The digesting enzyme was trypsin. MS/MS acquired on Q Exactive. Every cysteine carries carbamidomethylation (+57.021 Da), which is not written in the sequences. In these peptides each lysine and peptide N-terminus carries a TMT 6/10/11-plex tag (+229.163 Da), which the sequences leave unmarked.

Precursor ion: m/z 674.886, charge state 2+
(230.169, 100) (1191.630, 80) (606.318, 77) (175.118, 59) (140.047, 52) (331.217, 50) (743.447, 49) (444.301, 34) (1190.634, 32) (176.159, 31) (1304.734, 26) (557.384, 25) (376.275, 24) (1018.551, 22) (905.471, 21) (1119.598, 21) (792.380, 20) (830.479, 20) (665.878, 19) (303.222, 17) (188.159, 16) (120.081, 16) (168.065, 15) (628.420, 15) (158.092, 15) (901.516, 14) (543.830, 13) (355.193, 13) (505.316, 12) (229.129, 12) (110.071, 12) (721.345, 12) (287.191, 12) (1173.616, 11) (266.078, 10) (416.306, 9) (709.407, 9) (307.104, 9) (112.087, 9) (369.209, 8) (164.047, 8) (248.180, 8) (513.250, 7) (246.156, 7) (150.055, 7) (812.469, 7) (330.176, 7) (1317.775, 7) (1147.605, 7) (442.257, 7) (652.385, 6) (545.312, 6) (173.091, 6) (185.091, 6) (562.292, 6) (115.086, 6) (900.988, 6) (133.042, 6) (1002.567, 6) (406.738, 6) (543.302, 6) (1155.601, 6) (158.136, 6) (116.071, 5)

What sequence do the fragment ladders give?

The precursor ion at m/z 674.886 carries charge 2+, so its neutral mass is 1347.757 Da.

y ions, from the C-terminus, starting at water plus a proton (19.018):
y1 175.118: +156.100 = R
y2 246.156: +71.038 = A
y(n) 606.318: +360.162 = residues not identified by this step
y(n) 721.345: +115.027 = D
y(n) 792.380: +71.035 = A
y(n) 905.471: +113.091 = L/I
y(n) 1018.551: +113.080 = L/I
From: last y ion; to: whole peptide (MH+); difference: 330.21 = T with the terminal +229.16

Here is the b series, read from the N-terminus and starting from a proton (1.007):
b1 331.217: +330.210 = T with the terminal +229.16
b2 444.301: +113.084 = L/I
b3 557.384: +113.083 = L/I
b4 628.420: +71.036 = A
b5 743.447: +115.027 = D
b6 830.479: +87.032 = S
b7 901.516: +71.037 = A
b8 1002.567: +101.051 = T
Interval from the last b ion to the full peptide (MH+ less H2O): 328.19 = residues not identified by this step

Given the precursor mass, the b ion at 1002.567 and the y ion at 246.156 break bonds that are 101.05 apart: T

So the match is TLLADSATTAR, and its mass works out to 1347.756 Da. The mass differences alone cannot distinguish L from I.

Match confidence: 0.99
Identified fragments:
y1	175.12
y2	246.16
y6	606.32
y7	721.35
y8	792.38
y9	905.47
y10	1018.55
b1	331.22
b2	444.30
b3	557.38
b4	628.42
b5	743.45
b6	830.48
b7	901.52
b8	1002.57
y1-NH3	158.09
y2-NH3	229.13
y3-NH3	330.18
b6-H2O	812.47
a1	303.22
a2	416.31
p-H2O²⁺	665.88
internal AT	173.09
R-NH3 immonium	112.09
intact tag	230.17